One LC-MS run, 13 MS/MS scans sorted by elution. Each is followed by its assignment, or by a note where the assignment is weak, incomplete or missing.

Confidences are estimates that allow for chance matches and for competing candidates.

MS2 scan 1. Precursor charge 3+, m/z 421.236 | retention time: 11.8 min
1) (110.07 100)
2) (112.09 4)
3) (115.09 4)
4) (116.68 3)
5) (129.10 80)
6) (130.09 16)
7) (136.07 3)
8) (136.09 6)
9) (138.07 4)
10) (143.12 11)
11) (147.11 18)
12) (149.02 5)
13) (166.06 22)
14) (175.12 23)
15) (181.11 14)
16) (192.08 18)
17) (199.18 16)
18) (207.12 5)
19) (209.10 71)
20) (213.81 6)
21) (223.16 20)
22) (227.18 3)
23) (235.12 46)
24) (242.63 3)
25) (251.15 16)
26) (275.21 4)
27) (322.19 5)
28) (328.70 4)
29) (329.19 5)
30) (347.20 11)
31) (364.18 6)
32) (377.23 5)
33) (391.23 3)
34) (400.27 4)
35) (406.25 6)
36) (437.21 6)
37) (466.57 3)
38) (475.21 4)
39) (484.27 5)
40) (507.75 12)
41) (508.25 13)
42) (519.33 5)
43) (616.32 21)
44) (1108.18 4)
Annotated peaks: y1 +K (147.11), y2 +K (275.21), y3 +M (406.25), y4 +I (519.33), y5^2 +H (328.70), y6^2 +P (377.23), b2 +AH (209.10), b3 +I (322.19), b5 +AD (508.25), y1-18 (129.10), y1-17 (130.09), a2 (181.11), internal PH-28 (207.12), internal HI-28 (223.16), internal PH (235.12), internal HI (251.15), internal HIAD (437.21), Imm-H (110.07)
Likeliest peptide: AHIADPHIMKK with an M+1 precursor
Match confidence: 0.99
Modified residues: none; Formula: C56H93N17O14S; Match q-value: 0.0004; Protein: 2,4-dienoyl-CoA reductase (SAMN04488557_1483, A0A1I7NBP9)

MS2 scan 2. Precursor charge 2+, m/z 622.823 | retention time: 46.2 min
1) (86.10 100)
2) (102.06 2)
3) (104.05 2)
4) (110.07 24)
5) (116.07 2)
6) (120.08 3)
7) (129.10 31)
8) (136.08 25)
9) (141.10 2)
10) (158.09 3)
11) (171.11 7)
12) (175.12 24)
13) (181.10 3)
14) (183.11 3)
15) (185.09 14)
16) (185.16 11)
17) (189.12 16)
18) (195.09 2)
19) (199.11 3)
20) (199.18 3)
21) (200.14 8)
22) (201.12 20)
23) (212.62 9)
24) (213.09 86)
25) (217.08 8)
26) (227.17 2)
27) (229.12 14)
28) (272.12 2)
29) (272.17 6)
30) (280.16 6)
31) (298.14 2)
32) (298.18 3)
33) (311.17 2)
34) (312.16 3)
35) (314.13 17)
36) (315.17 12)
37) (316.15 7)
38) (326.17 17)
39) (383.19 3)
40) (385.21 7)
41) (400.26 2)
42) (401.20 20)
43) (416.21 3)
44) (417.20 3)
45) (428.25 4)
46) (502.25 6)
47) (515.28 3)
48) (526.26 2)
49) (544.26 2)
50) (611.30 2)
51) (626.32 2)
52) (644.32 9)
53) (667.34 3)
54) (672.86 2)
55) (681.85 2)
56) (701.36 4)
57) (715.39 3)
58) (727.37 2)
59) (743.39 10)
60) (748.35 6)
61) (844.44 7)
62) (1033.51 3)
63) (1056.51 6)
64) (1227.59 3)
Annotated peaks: -
Likeliest peptide: not identified

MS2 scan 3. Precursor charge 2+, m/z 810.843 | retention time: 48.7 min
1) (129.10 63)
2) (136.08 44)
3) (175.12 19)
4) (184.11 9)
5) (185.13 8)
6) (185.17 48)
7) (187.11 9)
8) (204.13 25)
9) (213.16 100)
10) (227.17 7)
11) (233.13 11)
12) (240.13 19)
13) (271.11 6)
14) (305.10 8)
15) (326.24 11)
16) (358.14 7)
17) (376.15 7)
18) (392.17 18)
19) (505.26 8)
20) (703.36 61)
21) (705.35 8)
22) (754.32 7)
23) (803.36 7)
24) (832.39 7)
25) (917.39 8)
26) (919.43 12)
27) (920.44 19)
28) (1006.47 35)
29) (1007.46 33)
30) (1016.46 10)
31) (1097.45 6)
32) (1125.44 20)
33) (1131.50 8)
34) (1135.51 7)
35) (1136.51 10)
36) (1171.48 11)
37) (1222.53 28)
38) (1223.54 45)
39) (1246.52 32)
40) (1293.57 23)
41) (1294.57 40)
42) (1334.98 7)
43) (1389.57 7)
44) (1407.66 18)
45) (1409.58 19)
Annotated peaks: y2 +KG (204.13), y7 (803.36), y9 +VN (1016.46), y10 +D (1131.50), y11 +D (1246.52), y12 +Y (1409.58), b8 (917.39), b10 +GE(+21.98) (1125.44), y2-17 (187.11), b3-17 (358.14), a2 (184.11), a10 (1097.45), internal PYD (376.15), Imm-Y (136.08)
Likeliest peptide: NPYDDVNVGEYEKG with a sodium ion in place of a proton (+21.982 Da); the site is not settled
Match confidence: 0.90

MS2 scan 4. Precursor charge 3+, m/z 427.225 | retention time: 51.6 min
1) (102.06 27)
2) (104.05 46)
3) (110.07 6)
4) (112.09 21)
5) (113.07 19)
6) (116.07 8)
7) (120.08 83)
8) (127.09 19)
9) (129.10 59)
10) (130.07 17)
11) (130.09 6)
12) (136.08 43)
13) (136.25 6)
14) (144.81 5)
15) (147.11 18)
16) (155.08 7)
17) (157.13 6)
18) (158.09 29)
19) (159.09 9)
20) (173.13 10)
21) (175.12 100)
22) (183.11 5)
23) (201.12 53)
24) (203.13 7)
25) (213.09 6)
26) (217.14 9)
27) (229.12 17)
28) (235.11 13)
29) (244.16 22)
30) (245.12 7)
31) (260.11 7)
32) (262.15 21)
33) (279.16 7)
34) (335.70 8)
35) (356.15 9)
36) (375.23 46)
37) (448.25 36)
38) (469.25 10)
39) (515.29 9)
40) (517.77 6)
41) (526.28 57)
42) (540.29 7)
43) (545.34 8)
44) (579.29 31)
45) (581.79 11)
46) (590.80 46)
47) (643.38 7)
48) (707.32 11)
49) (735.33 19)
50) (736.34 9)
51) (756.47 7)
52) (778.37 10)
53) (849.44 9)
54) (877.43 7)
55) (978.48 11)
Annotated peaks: y1 +R (175.12), y2 +S (262.15), y3 +L (375.23), y5 +AV (545.34), y9^2 (469.25), y10^2 +N (526.28), y11^2 +E (590.80), b2 +VE (229.12), b7 (735.33), y1-17 (158.09), y2-17 (245.12), y8-17 (849.44), y10-17^2 (517.77), y11-18^2 (581.79), a2 (201.12), Imm-E (102.06), Imm-R-17 (112.09)
Likeliest peptide: VENALGEAVLSR and a sodium ion in place of a proton (+21.982 Da), position not fixed by the fragments
Match confidence: 0.90

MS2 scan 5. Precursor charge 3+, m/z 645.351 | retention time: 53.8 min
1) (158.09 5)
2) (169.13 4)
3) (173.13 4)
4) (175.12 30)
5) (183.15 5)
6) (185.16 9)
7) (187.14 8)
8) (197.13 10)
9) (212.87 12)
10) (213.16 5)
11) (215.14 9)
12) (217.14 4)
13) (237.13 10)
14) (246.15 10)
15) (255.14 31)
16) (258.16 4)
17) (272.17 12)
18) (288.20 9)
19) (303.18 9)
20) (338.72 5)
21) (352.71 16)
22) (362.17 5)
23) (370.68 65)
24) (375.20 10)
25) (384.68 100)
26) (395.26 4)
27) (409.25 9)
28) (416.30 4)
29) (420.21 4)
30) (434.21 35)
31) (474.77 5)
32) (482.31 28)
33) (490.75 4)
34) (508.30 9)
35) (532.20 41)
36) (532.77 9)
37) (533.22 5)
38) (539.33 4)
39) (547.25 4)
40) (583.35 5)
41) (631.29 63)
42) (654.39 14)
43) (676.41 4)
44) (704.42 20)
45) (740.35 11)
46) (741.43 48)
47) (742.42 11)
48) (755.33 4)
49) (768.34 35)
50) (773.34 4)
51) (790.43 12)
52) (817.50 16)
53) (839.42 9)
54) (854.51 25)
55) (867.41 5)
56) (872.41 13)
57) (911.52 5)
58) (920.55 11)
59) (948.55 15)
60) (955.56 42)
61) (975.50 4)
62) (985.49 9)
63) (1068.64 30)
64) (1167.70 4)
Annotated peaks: y1 +R (175.12), y2 +A (246.15), y3 +E (375.20), y5 +GD (547.25), y7 +EP (773.34), y8 +V (872.41), y9 +L (985.49), b2 +TR (258.16), b4 +HL (508.30), b5^2 +P (303.18), b6 +V (704.42), b6^2 (352.71), b7 +I (817.50), b7^2 (409.25), b8 +M (948.55), b8^2 (474.77), y1-17 (158.09), y7-18 (755.33), a8 (920.55)
Likeliest peptide: TRHLPVIMLVEPGDEAR with an M+1 precursor
Match confidence: 0.99
Modified residues: none; Formula: C84H141N25O25S; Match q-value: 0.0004; Protein: diguanylate cyclase (SAMN04488557_0969, A0A1I7N133)

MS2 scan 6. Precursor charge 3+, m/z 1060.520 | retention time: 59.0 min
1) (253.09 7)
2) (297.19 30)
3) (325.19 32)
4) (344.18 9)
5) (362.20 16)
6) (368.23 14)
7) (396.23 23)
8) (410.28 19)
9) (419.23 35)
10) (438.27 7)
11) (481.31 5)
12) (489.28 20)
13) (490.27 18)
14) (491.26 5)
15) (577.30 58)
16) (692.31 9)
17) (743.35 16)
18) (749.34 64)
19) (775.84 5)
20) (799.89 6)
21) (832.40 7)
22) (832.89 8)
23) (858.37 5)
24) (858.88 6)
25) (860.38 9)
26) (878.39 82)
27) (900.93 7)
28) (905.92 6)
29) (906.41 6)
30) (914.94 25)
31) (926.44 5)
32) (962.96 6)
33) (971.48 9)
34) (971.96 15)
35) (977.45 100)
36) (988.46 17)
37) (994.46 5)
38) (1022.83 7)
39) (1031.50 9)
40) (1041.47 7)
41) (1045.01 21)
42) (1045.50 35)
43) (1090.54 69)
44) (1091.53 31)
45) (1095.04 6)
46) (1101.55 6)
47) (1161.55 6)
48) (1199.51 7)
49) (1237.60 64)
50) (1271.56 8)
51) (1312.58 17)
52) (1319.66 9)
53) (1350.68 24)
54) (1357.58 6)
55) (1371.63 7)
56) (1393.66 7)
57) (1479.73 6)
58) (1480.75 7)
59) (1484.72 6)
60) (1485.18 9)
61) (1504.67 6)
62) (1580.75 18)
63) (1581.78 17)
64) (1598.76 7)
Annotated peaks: y4 (362.20), y5 +G (419.23), y6 +A (490.27), y7 +S (577.30), y8 +D (692.31), y9 +G (749.34), y10 +E (878.39), y11 +V (977.45), y12 +I (1090.54), y13 +F (1237.60), y14 +L (1350.68), y15 +E (1479.73), y29^2 (1484.72), b4 (325.19), b5 +L (438.27), b9 (926.44), b10 +D (1041.47), b12 +RD (1312.58), b15 +ASK (1598.76), b15^2 (799.89), b17^2 +TE (914.94), b18^2 +L (971.48), b19^2 +F (1045.01), b20^2 +I (1101.55), y10-18 (860.38), b17-18^2 (905.92), b17-17^2 (906.41), b18-17^2 (962.96), a4 (297.19), a5 (410.28), internal TEL (344.18), internal PGGLA (396.23), b19^2 13C (1045.50), y15 13C (1480.75)
Likeliest peptide: LPGGLAEC(+57.02)QDRDASKTELFIVEGDSAGGSAK with an M+1 precursor
Match confidence: 0.99
Modified residues: carbamidomethylation on C8; Formula: C133H216N38O50S; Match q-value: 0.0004; Protein: DNA gyrase subunit B (gyrB, N0AYI5)

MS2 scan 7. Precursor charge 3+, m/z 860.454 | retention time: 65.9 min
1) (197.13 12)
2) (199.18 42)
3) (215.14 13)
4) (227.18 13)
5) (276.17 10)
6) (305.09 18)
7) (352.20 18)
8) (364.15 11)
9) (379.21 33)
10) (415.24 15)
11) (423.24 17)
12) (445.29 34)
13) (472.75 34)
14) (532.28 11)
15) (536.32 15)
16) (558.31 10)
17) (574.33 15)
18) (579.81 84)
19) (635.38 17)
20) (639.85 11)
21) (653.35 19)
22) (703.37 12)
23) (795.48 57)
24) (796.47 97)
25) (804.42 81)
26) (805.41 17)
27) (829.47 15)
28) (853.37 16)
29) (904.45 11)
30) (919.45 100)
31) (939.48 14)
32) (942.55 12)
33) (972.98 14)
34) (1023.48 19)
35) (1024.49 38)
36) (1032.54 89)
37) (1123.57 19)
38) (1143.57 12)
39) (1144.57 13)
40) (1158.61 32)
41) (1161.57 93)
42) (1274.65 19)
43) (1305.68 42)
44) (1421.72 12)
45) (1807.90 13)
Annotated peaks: y4 (445.29), y5 +E (574.33), y6 +E (703.37), y7 +T (804.42), y9 +VD(+14.02) (1032.54), y10 +E (1161.57), y11 +I (1274.65), y12 +F (1421.72), y16 (1807.90), y16^2 (904.45), y17^2 +H (972.98), b2 +LT (215.14), b3 +H (352.20), b4 +A (423.24), b5 +L (536.32), b6 +V (635.38), b8 +HG (829.47), b8^2 (415.24), b9 +I (942.55), b11 +TD (1158.61), b11^2 (579.81), b12 +F (1305.68), b12^2 (653.35), y10-18 (1143.57), b2-18 (197.13), y10-18 13C (1144.57)
Likeliest peptide: LTHALVHGITDFIEVD(+14.02)TEEARAK
Match confidence: 0.40
Also possible: LTHALVHGITDFIE(+14.02)VDTEEARAK (confidence 0.35)
Too few site-determining ions to place the modification firmly.

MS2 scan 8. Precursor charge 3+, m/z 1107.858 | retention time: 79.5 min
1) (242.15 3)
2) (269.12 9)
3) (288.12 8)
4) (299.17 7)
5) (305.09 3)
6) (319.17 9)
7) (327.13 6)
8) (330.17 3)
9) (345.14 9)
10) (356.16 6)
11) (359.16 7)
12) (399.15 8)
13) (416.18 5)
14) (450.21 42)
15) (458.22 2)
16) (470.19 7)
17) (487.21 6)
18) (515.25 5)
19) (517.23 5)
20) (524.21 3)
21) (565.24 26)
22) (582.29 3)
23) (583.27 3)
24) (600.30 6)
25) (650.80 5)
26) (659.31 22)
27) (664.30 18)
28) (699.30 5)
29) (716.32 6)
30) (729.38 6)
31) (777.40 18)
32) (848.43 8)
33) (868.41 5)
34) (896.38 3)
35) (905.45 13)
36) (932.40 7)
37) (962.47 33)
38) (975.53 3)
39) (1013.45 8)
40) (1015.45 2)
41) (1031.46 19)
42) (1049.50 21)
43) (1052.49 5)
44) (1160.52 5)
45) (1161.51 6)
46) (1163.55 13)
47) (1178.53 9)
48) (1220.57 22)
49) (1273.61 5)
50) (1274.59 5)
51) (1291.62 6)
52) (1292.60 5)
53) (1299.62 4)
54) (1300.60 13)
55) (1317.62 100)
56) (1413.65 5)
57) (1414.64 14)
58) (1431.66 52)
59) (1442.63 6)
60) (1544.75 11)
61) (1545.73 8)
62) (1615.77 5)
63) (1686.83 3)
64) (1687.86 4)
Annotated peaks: y3 +SGR (319.17), y4 +M (450.21), y5 +D (565.24), y6 +V (664.30), y7 +L (777.40), y8 +A (848.43), y9 +G (905.45), y10 +G (962.47), y11 +S (1049.50), y12 +N (1163.55), y13 +G (1220.57), y14 +P (1317.62), y14^2 (659.31), y15 +N (1431.66), y16 +I (1544.75), y17 +A (1615.77), y18 +A (1686.83), b3 +SE(+14.02)V (330.17), b5 +GQ (515.25), b9 (932.40), b10 +V (1031.46), b11 +F (1178.53), b12 +I (1291.62), y14-17 (1300.60), y14-17^2 (650.80), y15-18 (1413.65), y15-17 (1414.64), b7-18 (699.30), b10-18 (1013.45), b11-18 (1160.52), b11-17 (1161.51), b12-18 (1273.61), b12-17 (1274.59), internal IQ (242.15), internal NPG (269.12), internal TDA (288.12), internal AIN (299.17), internal QTD-18 (327.13), internal QTD (345.14), internal PGNS (356.16), internal TDAA (359.16), internal QTDA (416.18), internal IQTD (458.22)
Likeliest peptide: SE(+14.02)VGQSDSQVFIQTDAAINPGNSGGALVDMSGR
Match confidence: 0.85
Modified residues: methylation on E2; Formula: C137H221N41O53S; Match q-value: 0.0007; Protein: Do/DeqQ family serine protease (SAMN04488557_1597, A0A1I7NCP5)

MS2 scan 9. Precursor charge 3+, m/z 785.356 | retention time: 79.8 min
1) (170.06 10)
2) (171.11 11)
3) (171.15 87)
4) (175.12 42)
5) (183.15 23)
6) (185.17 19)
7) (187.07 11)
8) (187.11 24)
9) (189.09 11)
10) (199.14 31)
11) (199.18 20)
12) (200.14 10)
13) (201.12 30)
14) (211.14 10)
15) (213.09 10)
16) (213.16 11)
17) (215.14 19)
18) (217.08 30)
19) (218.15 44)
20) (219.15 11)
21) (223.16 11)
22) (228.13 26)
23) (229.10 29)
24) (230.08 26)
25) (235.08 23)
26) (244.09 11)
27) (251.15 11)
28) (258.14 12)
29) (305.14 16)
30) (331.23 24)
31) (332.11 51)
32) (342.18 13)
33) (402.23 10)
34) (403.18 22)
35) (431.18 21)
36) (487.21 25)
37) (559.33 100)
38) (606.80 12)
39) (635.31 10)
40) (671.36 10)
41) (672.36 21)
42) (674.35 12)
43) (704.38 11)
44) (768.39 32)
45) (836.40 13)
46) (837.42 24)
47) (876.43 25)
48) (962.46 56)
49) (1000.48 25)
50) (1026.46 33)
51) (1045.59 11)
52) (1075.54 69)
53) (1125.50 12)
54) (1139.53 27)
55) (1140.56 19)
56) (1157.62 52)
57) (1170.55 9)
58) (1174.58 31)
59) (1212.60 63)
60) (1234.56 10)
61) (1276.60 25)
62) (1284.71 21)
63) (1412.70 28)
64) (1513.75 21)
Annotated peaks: y2 +AK (218.15), y3 +I (331.23), y5 +PM (559.33), y6 +D (674.35), y7 +Y (837.42), y8 +Y (1000.48), b2 +ND (230.08), b5 +TGV (487.21), y2-18 (200.14), y2-17 (201.12), y10-64 (1170.55), internal EGG (244.09), internal TGV (258.14), internal PMI (342.18)
Likeliest peptide: NDTGVFEGGEISM(+15.99)YYDPMIAK with an M+1 precursor
Match confidence: 0.90
Modified residues: oxidation on M13; Formula: C103H153N23O36S2; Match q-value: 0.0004; Protein: propionyl-CoA carboxylase (SAMN04488557_1054, A0A1I7N249)

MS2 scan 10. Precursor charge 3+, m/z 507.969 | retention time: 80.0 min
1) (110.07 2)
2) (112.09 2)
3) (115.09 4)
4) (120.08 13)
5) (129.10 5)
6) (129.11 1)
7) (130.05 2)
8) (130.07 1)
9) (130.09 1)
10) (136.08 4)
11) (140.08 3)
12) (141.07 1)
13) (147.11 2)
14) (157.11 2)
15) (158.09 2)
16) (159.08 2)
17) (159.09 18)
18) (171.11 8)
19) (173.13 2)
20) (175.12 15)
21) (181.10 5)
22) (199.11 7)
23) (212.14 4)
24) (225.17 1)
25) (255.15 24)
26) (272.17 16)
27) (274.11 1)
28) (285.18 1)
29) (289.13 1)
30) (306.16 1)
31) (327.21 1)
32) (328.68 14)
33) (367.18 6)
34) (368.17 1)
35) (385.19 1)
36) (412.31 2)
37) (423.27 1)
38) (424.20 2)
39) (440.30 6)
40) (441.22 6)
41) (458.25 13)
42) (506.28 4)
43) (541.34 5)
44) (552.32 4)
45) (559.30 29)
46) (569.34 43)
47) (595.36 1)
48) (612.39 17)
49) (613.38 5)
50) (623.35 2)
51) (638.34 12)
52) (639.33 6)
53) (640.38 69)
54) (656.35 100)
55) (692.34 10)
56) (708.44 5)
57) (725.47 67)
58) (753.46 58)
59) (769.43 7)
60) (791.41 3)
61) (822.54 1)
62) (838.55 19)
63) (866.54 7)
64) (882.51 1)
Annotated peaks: -
Likeliest peptide: no confident match

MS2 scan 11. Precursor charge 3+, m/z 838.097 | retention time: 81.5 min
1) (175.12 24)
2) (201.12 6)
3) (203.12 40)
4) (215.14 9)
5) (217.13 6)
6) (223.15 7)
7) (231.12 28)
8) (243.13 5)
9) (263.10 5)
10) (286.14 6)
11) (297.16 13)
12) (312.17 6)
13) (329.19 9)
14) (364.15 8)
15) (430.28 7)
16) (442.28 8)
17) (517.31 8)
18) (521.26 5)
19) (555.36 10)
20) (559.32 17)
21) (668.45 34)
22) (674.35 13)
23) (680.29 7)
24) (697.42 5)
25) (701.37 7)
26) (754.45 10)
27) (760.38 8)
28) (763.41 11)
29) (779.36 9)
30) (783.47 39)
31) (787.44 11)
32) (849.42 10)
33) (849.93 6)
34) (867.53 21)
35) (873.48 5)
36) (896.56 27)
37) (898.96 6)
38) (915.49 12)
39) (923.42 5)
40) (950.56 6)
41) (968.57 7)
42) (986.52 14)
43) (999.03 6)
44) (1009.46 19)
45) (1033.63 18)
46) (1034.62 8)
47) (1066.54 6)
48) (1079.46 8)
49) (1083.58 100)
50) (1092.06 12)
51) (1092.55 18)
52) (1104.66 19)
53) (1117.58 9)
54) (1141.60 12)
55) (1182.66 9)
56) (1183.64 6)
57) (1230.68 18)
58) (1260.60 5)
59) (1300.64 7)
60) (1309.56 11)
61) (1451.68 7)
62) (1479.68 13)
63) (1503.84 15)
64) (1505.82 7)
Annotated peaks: y1 +R (175.12), y3 +GP (329.19), y4 +I (442.28), y5 +I (555.36), y6 +L (668.45), y7 +D (783.47), y8 +I (896.56), y9 +H (1033.63), y9^2 (517.31), y10 +A (1104.66), y14 (1503.84), y16^2 +GD(+21.98) (849.42), y17^2 +V (898.96), y19^2 +SL (999.03), y21^2 +GE (1092.06), y22^2 +V (1141.60), b2 +VM (231.12), b10 (1009.46), b13 +GNE (1309.56), b15 +VA (1479.68), b21^2 (1092.55), y3-17 (312.17), a2 (203.12), a15 (1451.68), internal SL (201.12), internal VGE (286.14)
Likeliest peptide: VMVGESLVGDGNEVAHIDLIIGPR, carrying a sodium ion in place of a proton (+21.982 Da) at an undetermined site
Match confidence: 0.90

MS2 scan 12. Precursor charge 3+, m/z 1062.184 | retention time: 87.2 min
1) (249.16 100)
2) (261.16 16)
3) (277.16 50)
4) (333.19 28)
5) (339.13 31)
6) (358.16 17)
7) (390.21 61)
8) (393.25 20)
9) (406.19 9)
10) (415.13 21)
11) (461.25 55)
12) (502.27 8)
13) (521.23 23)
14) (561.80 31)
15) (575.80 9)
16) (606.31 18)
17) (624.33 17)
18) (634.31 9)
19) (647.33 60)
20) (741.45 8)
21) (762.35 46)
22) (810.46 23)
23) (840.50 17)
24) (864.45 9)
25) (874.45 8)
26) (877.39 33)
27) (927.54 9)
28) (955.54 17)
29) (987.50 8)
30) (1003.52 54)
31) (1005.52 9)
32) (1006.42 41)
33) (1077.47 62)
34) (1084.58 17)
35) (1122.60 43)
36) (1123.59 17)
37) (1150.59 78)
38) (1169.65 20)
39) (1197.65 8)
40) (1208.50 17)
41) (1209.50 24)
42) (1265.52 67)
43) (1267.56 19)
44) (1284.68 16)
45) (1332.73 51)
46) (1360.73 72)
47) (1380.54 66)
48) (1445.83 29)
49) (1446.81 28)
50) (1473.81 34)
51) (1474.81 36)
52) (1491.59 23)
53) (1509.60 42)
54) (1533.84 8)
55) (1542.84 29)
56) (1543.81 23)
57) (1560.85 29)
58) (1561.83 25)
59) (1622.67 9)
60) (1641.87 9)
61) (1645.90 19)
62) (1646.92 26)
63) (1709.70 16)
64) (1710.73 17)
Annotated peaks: -
Likeliest peptide: unidentified

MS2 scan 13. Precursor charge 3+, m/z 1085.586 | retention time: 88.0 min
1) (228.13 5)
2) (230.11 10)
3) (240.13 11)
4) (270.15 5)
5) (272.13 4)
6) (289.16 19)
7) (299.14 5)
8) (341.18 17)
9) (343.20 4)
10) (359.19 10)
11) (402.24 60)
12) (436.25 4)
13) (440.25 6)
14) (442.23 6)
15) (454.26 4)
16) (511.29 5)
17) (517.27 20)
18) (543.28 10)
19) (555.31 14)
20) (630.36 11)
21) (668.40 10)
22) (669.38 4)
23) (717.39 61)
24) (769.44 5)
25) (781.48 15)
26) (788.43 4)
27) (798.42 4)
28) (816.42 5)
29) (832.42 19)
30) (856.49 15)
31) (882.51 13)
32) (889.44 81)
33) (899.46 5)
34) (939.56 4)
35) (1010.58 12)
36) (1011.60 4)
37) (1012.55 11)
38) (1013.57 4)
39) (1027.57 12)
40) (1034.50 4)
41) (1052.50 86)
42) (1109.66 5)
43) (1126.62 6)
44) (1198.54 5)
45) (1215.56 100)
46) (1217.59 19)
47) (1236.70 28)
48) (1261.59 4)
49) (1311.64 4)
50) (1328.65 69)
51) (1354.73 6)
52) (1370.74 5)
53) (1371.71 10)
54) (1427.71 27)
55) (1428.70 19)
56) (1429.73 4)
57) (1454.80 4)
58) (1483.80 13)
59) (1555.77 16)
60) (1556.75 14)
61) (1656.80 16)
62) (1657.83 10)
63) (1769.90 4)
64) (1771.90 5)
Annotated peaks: y3 +GGR (289.16), y4 +L (402.24), b5 (454.26), b6 +T (555.31), b8 +TL (769.44), b9 +I (882.51), b13^2 (668.40), y3-17 (272.13), y5-17 (442.23), b3-18 (240.13), b5-18 (436.25), b14-17^2 (717.39)
Likeliest peptide: ASVVPTTLIVTRPDGVEQSRTVMNNQGLGGR with an M+2 precursor
Match confidence: 0.55

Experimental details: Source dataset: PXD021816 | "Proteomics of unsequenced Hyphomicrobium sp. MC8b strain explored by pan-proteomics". The sample was obtained from Hyphomicrobium sp. MC8b. Proteolysis was carried out with trypsin. Mass spectrometer used: Q Exactive HF.